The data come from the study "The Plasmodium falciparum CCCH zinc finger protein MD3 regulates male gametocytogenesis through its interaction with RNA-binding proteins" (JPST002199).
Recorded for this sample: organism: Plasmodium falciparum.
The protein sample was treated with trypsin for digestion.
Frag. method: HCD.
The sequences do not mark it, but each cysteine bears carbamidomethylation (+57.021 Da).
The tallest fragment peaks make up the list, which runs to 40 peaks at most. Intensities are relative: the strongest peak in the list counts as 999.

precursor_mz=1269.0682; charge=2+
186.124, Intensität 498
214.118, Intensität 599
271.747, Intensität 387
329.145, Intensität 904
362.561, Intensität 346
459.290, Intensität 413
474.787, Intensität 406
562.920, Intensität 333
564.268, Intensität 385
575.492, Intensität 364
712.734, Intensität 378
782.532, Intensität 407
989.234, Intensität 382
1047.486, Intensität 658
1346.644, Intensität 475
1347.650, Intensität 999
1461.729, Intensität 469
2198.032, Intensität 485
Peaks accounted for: 459.290 -> y4, 1047.486 -> y9, 1346.644 -> y12, 214.118 -> b2, 329.145 -> b3, 186.124 -> a2
Candidates:
#1 NVDMTEEMQIDAIDCANQALQK (0.60)
Neutral mass: 2536.122 Da